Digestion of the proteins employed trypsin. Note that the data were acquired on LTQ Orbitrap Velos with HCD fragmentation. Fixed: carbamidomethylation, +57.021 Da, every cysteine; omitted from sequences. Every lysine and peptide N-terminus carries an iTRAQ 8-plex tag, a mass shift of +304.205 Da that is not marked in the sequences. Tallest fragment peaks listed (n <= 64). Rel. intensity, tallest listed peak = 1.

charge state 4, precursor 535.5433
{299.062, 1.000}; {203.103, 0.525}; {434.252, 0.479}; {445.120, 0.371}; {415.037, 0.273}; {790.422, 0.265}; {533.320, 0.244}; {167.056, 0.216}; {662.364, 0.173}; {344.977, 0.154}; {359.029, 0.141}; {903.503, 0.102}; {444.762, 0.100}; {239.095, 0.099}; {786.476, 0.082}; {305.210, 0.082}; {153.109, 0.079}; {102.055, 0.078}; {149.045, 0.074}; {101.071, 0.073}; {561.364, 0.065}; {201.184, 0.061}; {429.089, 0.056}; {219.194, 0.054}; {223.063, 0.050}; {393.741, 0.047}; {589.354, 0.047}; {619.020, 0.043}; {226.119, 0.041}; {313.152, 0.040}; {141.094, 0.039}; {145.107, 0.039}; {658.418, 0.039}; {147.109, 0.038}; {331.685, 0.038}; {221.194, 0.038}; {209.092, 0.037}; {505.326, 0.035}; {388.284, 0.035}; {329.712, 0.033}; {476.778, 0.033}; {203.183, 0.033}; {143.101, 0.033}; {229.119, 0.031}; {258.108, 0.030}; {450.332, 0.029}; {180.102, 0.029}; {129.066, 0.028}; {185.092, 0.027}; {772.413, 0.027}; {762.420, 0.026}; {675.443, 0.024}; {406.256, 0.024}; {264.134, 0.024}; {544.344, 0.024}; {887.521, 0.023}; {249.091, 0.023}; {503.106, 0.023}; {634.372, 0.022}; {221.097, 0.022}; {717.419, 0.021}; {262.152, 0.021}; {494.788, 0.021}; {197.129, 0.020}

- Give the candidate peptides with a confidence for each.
  1. EVEQLM(ox)TPQKQPS, probability 99%

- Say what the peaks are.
  101.071 -> immonium Q | 102.055 -> immonium E | 185.092 -> y2-H2O | 203.103 -> y2 | 305.210 -> intact tag | 313.152 -> y3-H2O | 406.256 -> a1 | 434.252 -> b1 | 494.788 -> y6++ | 505.326 -> a2 | 533.320 -> b2 | 634.372 -> a3 | 658.418 -> internal PQK | 662.364 -> b3 | 762.420 -> a4 | 772.413 -> b4-H2O | 786.476 -> internal PQKQ | 790.422 -> b4 | 903.503 -> b5

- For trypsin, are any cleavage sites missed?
  Yes: after K10 (1 in all).

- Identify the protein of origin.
  Fatty-acid amide hydrolase 1 (Faah, P97612, Rattus norvegicus), residues 567 to 579.